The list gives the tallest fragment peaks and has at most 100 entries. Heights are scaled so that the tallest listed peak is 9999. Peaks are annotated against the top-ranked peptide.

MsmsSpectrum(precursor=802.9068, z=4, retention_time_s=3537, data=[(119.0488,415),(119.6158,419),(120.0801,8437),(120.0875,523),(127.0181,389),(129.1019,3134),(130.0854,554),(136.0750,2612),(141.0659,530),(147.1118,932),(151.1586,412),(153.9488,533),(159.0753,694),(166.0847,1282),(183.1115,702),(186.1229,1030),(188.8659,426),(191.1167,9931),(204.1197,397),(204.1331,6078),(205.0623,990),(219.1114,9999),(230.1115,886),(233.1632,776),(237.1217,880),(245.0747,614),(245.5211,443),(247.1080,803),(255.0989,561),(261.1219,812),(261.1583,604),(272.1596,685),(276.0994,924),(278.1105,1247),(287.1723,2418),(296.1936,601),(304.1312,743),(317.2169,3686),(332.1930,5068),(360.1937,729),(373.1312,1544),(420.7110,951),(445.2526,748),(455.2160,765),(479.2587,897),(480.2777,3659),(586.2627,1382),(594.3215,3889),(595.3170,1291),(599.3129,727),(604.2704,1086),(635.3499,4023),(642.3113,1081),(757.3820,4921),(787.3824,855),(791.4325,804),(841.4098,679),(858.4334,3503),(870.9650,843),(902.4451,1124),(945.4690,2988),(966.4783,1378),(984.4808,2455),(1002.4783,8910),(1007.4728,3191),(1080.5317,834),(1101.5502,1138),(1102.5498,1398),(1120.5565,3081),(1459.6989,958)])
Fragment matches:
147.11 y1 +K
204.13 y2 +G
317.22 y3 +L
480.28 y4 +Y
594.32 y5 +N
757.38 y6 +Y
858.43 y7 +T
945.47 y8 +S
1002.48 y9 +G
1101.55 y10 +V
219.11 b2 +AF
332.19 b3 +L
479.26 b4 +F
635.35 b6 +GV
1007.47 b9 +DEQ
1120.56 b10 +L
129.10 y1-H2O
130.09 y1-NH3
186.12 y2-H2O
841.41 y7-NH3
420.71 y7-H2O(2+)
984.48 y9-H2O
1102.55 b10-H2O
191.12 a2
141.07 internal SA-H2O
159.08 internal SA
205.06 internal M(+15.99)G
230.11 internal GAT
233.16 internal FL-CO
245.07 internal DE
247.11 internal VM(+15.99)
261.16 internal FL
272.16 internal LSA
276.10 internal M(+15.99)GA
278.11 internal YN
304.13 internal VM(+15.99)G
360.19 internal LVM(+15.99)
373.13 internal DEQ
120.08 imm. F
136.08 imm. Y
Best candidate: AFLFGVDEQLLSALVM(+15.99)GATGAVGSTYNYLGK
Posterior probability: 99%
Modifications: oxidation on M16
Mass error: -5.6 ppm
Observed mass: 3207.598 Da

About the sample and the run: The sample was taken from Homo sapiens. MS2 fragmentation method: HCD.